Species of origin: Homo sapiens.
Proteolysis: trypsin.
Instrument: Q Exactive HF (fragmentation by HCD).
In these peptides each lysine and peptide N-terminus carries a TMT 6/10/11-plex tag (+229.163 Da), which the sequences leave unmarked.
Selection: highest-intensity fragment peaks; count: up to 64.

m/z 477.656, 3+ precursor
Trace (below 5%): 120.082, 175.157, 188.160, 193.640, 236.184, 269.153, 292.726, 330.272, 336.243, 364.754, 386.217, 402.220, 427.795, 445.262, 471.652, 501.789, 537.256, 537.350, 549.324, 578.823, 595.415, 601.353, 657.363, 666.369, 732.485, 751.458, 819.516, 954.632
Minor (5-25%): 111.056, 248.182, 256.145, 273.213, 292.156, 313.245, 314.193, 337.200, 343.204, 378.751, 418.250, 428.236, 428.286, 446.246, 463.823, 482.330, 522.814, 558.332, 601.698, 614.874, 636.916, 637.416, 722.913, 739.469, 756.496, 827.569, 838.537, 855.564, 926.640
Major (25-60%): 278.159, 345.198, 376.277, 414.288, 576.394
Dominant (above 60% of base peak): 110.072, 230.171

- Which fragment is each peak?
  376.277 (y1), 576.394 (y3), 732.485 (y5), 819.516 (y6), 193.640 (b1++), 756.496 (b5), 378.751 (b5++), 855.564 (b6), 428.286 (b6++), 954.632 (b7), 482.330 (b2-NH3), 595.415 (b3-NH3), 739.469 (b5-NH3), 838.537 (b6-NH3), 827.569 (a6), 926.640 (a7), 471.652 (parent-H2O+++), 230.171 (whole tag)

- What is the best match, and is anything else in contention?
  1) RILSGVVTK	99%